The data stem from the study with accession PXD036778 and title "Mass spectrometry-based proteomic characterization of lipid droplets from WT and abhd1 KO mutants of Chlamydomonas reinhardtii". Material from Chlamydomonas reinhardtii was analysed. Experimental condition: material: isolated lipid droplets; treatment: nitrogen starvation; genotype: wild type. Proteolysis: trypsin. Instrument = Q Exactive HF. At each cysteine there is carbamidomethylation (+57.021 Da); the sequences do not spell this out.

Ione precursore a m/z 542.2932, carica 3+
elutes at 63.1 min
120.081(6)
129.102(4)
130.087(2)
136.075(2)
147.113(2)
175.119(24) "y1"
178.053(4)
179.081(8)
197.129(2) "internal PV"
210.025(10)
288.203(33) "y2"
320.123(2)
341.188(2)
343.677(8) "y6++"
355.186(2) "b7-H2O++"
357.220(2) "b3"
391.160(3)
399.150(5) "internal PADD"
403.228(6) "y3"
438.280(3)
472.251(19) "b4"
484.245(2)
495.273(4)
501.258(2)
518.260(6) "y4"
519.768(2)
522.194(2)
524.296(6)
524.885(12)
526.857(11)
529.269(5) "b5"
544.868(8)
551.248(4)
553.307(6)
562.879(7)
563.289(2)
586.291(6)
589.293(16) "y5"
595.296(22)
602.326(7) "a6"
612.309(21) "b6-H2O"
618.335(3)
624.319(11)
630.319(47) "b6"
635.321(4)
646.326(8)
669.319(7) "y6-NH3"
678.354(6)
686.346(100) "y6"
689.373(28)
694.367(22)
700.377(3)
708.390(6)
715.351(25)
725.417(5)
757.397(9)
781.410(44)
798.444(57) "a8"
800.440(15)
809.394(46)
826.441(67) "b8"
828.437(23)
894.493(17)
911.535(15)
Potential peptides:
* RTVN[+0.9840]GTPVLPADDLR - 0.98
Formula: C69H117N21O24
Monoisotopic mass: 1623.8580 Da
Explained intensity: 50%
Bond coverage: 11 of 14
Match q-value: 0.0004
Protein match: Uncharacterized protein (CHLRE_16g685400v5, A8ISA5)